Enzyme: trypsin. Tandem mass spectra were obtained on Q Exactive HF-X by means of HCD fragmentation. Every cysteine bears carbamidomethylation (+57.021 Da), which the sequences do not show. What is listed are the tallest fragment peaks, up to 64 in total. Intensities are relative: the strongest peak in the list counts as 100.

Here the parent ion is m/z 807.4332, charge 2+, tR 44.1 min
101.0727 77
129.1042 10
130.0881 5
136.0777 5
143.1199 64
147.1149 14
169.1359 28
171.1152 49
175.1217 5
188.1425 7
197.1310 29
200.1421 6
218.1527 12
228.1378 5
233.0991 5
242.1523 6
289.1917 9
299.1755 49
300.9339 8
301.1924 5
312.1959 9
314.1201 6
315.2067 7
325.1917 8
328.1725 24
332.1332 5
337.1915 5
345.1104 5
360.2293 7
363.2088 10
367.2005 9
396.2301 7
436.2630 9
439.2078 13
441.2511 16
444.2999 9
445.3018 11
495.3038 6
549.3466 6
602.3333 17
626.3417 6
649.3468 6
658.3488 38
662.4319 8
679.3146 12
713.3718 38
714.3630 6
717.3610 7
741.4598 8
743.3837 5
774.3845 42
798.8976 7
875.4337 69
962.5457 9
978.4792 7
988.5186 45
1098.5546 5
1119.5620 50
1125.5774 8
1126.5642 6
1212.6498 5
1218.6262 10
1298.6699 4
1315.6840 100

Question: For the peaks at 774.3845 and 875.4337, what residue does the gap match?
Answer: Taking the difference yields 101.0492, in agreement with threonine (T), residue mass 101.0477.

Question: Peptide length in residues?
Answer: Its length is 16 residues.

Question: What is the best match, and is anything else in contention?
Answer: GIQPVMLTGDNQAAAK [almost certain, 99%]

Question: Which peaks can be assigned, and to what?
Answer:
101.07	imm. Q
129.10	y1-H2O
130.09	y1-NH3
143.12	a2
147.11	y1
169.14	int. PV-CO
171.12	b2
197.13	int. PV
200.14	y2-H2O
218.15	y2
242.15	int. IQ
289.19	y3
299.18	b3
325.19	int. QPV
328.17	int. PVM
360.23	y4
396.23	b4
495.30	b5
602.33	y6
626.34	b6
649.35	y13-H2O^2
658.35	y13^2
713.37	y14-H2O^2
717.36	y7
774.38	y8
875.43	y9
988.52	y10
1119.56	y11
1126.56	b11
1218.63	y12
1298.67	y13-NH3
1315.68	y13
Looks chimeric with: EMAASYGFDISKPAK, charge 2, m/z 807.91; its peaks: y3 315.21, b3 332.13, y9 962.55, y11 1212.65